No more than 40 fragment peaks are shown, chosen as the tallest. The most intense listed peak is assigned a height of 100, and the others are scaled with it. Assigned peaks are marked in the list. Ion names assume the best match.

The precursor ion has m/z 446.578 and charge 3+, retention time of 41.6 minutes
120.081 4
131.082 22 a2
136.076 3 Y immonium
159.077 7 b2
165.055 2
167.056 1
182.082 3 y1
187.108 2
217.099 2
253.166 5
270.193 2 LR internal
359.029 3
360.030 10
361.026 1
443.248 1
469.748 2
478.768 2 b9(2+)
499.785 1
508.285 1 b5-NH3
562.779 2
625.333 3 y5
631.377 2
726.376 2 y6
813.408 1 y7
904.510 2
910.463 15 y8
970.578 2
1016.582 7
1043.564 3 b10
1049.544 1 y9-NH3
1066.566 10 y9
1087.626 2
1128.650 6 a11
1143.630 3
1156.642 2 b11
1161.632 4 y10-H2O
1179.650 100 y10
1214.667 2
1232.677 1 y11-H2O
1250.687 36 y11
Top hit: SALRPSTSRSLY - very high, 99%
PTMs: none; Molecular formula: C57H96N18O19; Cleavages seen: 10 of 11; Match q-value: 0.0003; From protein: Vimentin (VIM, P08670); Location: 42-53; Protein's organism: Homo sapiens; Residues the ladder does not order: S8-R9

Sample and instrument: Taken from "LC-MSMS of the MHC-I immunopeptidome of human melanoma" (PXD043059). The sample was sourced from Homo sapiens. Recorded for this sample: extract: MHC class I immunoprecipitated peptides. Note that the peptides were measured with no protease digestion. Mass spectrometer: orbitrap.